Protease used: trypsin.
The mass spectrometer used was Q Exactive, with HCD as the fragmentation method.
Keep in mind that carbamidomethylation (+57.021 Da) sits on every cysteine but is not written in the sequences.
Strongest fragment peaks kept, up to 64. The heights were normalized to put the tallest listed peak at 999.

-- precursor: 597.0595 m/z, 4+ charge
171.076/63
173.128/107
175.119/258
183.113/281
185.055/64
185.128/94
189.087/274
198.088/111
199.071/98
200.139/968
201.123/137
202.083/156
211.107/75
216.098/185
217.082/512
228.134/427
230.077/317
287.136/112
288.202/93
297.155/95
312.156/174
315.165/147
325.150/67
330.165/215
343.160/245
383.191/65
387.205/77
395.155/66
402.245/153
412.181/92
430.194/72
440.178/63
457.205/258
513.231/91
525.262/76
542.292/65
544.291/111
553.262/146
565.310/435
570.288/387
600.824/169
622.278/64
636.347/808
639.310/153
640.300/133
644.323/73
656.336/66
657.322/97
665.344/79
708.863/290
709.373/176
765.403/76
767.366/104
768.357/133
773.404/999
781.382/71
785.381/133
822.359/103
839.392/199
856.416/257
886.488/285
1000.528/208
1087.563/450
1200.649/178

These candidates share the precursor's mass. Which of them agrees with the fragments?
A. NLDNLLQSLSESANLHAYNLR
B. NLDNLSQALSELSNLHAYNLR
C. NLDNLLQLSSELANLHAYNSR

Option: B; peptide: NLDNLSQALSELSNLHAYNLR. A count of matched b and y ions gives 14 for A, 23 for B and 6 for C.

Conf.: 99%
Labelled peaks:
mz,ion
175.119,y_1
288.202,y_2
402.245,y_3
565.310,y_4
636.347,y_5
773.404,y_6
387.205,y_6^2
886.488,y_7
1000.528,y_8
1087.563,y_9
544.291,y_9^2
1200.649,y_10
600.824,y_10^2
665.344,y_11^2
708.863,y_12^2
765.403,y_13^2
228.134,b_2
343.160,b_3
457.205,b_4
570.288,b_5
657.322,b_6
785.381,b_7
856.416,b_8
656.336,y_11-H2O^2
211.107,b_2-NH3
325.150,b_3-H2O
440.178,b_4-NH3
553.262,b_5-NH3
639.310,b_6-H2O
640.300,b_6-NH3
767.366,b_7-H2O
768.357,b_7-NH3
839.392,b_8-NH3
200.139,a_2
315.165,a_3
542.292,a_5
173.128,int LS-CO
183.113,int LS-H2O
185.128,int AL
189.087,int SE-CO
198.088,int SQ-H2O
199.071,int SE-H2O
201.123,int LS
202.083,int SN
216.098,int SQ
217.082,int SE
230.077,int DN
287.136,int SQA
312.156,int LSE-H2O
330.165,int LSE
430.194,int DNLS